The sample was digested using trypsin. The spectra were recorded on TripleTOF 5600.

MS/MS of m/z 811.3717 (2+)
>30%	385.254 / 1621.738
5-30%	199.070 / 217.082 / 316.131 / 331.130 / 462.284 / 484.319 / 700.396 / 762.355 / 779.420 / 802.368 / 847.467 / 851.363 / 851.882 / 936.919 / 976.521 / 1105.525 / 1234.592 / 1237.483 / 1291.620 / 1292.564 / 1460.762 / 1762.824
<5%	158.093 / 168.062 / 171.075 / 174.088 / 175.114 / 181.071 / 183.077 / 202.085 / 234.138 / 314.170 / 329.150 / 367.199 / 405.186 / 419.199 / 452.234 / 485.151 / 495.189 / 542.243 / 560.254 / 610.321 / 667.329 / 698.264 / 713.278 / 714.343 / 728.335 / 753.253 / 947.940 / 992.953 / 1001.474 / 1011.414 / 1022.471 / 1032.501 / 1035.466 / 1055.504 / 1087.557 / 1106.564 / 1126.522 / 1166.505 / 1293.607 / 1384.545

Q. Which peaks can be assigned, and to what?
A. 158.093 y1-NH3, 174.088 a2, 202.085 b2, 331.130 b3, 385.254 y3, 484.319 y4, 700.396 y6, 802.368 prec-H2O^2, 847.467 y7, 976.521 y8, 1087.557 y9-H2O, 1234.592 y10, 1237.483 b11, 1291.620 y11, 1621.738 prec

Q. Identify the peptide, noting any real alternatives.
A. {"NSEGEEEFSEVPIR": "99%"}

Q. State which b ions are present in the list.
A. b2, b3 and b11.

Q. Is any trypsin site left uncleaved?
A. It has none.

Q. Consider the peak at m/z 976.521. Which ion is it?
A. m/z 976.521 represents y8, namely the last 8 residues (EFSEVPIR), charge 1+.

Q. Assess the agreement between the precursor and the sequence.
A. With a calculated m/z of 811.3706, the error comes to +1.3 ppm.